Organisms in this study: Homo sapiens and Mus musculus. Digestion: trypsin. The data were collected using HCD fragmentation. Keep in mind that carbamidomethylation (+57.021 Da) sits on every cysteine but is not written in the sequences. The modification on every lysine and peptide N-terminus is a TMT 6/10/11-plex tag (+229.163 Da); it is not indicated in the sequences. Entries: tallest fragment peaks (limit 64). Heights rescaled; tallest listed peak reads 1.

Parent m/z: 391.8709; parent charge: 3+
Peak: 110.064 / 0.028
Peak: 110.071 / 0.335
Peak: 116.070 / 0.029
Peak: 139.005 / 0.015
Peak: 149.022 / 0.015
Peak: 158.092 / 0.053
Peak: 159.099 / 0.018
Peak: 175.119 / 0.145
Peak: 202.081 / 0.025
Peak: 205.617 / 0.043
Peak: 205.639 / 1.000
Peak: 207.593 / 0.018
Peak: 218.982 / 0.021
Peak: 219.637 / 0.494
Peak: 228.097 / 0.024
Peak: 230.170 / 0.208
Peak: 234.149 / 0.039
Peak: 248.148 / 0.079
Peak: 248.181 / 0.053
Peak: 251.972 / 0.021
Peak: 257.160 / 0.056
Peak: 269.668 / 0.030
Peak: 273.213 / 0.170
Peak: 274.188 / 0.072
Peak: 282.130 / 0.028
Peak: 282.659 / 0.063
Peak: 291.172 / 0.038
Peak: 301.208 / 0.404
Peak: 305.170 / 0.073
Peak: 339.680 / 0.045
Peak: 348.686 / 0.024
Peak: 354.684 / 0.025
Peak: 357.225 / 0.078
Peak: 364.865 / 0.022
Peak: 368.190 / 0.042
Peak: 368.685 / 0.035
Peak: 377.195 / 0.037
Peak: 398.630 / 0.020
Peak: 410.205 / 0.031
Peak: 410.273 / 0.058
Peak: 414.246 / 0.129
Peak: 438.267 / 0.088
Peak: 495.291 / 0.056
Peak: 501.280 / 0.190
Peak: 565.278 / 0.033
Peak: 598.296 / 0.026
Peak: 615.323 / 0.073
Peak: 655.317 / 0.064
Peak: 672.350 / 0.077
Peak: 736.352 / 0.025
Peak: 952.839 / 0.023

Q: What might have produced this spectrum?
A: AHGNSGM[Oxidation]VR (confidence 99%)

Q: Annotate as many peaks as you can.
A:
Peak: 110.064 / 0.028 unknown
Peak: 110.071 / 0.335 H immonium
Peak: 116.070 / 0.029 unknown
Peak: 139.005 / 0.015 unknown
Peak: 149.022 / 0.015 unknown
Peak: 158.092 / 0.053 y1-NH3+
Peak: 159.099 / 0.018 unknown
Peak: 175.119 / 0.145 y1+
Peak: 202.081 / 0.025 int. NS
Peak: 205.617 / 0.043 unknown
Peak: 205.639 / 1.000 unknown
Peak: 207.593 / 0.018 unknown
Peak: 218.982 / 0.021 unknown
Peak: 219.637 / 0.494 b2++
Peak: 228.097 / 0.024 unknown
Peak: 230.170 / 0.208 tag ion
Peak: 234.149 / 0.039 unknown
Peak: 248.148 / 0.079 b3++
Peak: 248.181 / 0.053 unknown
Peak: 251.972 / 0.021 unknown
Peak: 257.160 / 0.056 y2-NH3+
Peak: 269.668 / 0.030 unknown
Peak: 273.213 / 0.170 a1+
Peak: 274.188 / 0.072 y2+
Peak: 282.130 / 0.028 unknown
Peak: 282.659 / 0.063 unknown
Peak: 291.172 / 0.038 unknown
Peak: 301.208 / 0.404 b1+
Peak: 305.170 / 0.073 b4++
Peak: 339.680 / 0.045 b5-H2O++
Peak: 348.686 / 0.024 b5++
Peak: 354.684 / 0.025 unknown
Peak: 357.225 / 0.078 y3-CH4SO+
Peak: 364.865 / 0.022 unknown
Peak: 368.190 / 0.042 b6-H2O++
Peak: 368.685 / 0.035 b6-NH3++
Peak: 377.195 / 0.037 b6++
Peak: 398.630 / 0.020 unknown
Peak: 410.205 / 0.031 unknown
Peak: 410.273 / 0.058 a2+
Peak: 414.246 / 0.129 y4-CH4SO+
Peak: 438.267 / 0.088 b2+
Peak: 495.291 / 0.056 b3+
Peak: 501.280 / 0.190 y5-CH4SO+
Peak: 565.278 / 0.033 y5+
Peak: 598.296 / 0.026 unknown
Peak: 615.323 / 0.073 y6-CH4SO+
Peak: 655.317 / 0.064 unknown
Peak: 672.350 / 0.077 unknown
Peak: 736.352 / 0.025 y7+
Peak: 952.839 / 0.023 unknown

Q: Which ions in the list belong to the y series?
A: y1, y2, y5 and y7.